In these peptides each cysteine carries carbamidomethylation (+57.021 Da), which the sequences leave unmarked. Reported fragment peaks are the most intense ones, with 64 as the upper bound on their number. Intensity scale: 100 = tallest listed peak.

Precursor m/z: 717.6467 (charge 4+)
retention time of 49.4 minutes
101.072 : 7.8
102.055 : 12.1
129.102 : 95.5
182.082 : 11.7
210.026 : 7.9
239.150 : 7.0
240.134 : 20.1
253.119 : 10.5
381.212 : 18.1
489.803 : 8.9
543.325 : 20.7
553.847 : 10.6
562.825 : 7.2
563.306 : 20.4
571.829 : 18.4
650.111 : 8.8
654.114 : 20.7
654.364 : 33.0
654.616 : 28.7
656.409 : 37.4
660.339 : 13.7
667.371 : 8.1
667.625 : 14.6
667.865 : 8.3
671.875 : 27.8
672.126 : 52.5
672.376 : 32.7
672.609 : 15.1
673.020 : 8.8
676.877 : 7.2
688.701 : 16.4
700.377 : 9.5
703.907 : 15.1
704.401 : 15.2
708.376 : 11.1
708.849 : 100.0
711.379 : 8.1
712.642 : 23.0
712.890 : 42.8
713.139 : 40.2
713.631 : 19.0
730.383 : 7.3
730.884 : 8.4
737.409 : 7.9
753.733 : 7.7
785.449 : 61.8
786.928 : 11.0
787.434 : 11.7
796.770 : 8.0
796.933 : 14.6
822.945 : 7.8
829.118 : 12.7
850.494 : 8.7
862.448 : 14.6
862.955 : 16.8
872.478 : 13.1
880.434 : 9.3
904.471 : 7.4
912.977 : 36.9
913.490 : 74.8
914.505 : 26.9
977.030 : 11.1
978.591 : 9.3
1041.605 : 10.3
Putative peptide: RVISSIEQKTMADGNEKKLEKVKAY with an M+2 precursor (confidence 0.99)
Modified residues: none
Calculated mass: 2864.5430 Da
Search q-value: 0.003
Protein match: 14-3-3 protein eta (YWHAH, Q04917)
Measured neutral mass: 2866.558 Da (M+2 peak)
Explained peaks: {"imm Q": 101.072, "imm E": 102.055, "y1": 182.082, "b2-17": 239.150, "y2": 253.119, "y3": 381.212, "y8^2": 489.803, "b5": 543.325, "y9^2": 553.847, "b10-18^2": 562.825, "b10^2": 571.829, "b6": 656.409, "y12^2": 703.907, "parent-18^4": 712.642, "parent-17^4": 712.890, "parent-17^4 isotope": 713.139, "b13^2": 730.383, "b13^2 isotope": 730.884, "y6": 737.409, "b7": 785.449, "y14^2": 796.933, "b22^3": 829.118, "y7": 850.494, "y15^2": 862.448, "y15^2 isotope": 862.955, "b16^2": 880.434, "y16-17^2": 904.471, "y16^2": 912.977, "y17^2": 977.030, "y8": 978.591, "b9": 1041.605}

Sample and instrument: The biological material was derived from Homo sapiens. Sample details: material: prefrontal cortex, sarkosyl-insoluble filament extract; clinical group: FTLD-TDP type C; extract: sarkosyl-insoluble, chymotrypsin digest; fraction: 4. The proteins underwent chymotrypsin digestion. Peptides were fragmented with HCD and the spectra were recorded on Q Exactive Plus.